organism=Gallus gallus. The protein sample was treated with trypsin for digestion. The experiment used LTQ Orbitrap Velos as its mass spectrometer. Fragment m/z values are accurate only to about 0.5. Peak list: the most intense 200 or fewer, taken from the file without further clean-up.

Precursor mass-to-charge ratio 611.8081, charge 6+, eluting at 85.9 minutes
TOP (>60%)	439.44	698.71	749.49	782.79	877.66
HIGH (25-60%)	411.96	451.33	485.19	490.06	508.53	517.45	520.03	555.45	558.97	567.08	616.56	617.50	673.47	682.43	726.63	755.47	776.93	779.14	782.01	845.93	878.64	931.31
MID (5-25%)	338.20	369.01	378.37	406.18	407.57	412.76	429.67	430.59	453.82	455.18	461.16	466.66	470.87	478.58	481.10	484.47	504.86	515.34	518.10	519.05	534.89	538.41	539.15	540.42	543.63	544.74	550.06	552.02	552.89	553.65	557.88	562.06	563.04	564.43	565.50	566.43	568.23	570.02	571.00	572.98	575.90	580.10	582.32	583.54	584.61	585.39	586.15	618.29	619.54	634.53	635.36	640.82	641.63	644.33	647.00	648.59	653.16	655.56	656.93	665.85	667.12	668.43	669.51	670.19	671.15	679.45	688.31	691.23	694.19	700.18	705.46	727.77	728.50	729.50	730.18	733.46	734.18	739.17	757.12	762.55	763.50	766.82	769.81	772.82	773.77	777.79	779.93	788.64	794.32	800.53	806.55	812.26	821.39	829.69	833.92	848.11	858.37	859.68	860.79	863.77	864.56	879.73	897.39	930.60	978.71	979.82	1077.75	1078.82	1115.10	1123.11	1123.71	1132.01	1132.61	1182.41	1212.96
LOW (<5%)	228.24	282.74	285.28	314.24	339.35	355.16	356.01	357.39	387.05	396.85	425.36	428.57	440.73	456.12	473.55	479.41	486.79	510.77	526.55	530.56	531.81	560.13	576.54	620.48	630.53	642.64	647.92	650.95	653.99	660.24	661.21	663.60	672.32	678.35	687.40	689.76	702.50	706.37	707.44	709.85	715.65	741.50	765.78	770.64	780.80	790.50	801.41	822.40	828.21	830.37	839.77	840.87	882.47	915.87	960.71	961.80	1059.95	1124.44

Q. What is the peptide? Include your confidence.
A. HSSLNAAHNTVTFAAGLHEC[Carbamidomethyl]GSVVQVTPDTLIYR
Assignment confidence: firm, 99%

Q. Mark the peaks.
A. 338.20 y2 | 451.33 y3 | 564.43 y4 | 877.66 y7 | 439.44 y7^2+ | 490.06 y8^2+ | 517.45 b10^2+ | 1132.61 b11 | 567.08 b11^2+ | 726.63 b14^2+ | 1132.01 b22^2+ | 978.71 y8 or y17-H2O^2+ | 878.64 y7 isotope

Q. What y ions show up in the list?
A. y2, y3, y4, y7 and y8.

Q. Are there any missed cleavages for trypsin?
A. Zero missed sites.

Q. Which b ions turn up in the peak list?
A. b10, b11, b14 and b22.

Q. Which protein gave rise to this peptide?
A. Zona pellucida sperm-binding protein 3 (ZP3, P79762), residues 92 to 125.